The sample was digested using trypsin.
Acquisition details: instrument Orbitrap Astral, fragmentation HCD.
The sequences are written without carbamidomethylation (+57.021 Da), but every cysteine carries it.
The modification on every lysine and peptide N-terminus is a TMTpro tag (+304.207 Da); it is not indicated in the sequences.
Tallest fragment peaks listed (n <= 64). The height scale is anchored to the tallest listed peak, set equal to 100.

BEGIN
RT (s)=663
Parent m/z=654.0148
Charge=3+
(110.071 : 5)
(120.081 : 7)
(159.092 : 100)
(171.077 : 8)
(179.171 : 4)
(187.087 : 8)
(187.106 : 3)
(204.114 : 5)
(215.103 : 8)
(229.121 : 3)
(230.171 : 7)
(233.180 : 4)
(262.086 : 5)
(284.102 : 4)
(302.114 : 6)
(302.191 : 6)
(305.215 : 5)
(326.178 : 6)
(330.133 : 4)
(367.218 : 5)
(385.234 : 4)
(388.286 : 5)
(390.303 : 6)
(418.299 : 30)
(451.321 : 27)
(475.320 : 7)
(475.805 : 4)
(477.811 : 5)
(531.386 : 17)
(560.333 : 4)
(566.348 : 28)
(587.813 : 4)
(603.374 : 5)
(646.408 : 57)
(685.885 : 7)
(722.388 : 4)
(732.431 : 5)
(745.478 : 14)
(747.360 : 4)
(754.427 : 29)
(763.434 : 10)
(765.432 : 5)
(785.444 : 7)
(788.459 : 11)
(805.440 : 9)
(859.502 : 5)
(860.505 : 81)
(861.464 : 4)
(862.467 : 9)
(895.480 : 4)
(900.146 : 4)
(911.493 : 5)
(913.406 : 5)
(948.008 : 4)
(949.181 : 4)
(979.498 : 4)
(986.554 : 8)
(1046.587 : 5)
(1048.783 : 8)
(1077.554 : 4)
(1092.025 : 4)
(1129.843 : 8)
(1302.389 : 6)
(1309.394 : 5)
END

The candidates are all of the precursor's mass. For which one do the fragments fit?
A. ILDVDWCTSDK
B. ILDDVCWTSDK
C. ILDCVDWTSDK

Best fit: A

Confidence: 99%
Fragment ions: 159.092 is W immonium; 187.106 is int DV-CO; 215.103 is int DV; 229.121 is int LD; 262.086 is int CT; 302.114 is int DW; 305.215 is tag ion; 390.303 is a1; 418.299 is b1; 451.321 is y1; 531.386 is b2; 566.348 is y2; 646.408 is b3; 745.478 is b4; 754.427 is y4; 860.505 is b5; 1046.587 is b6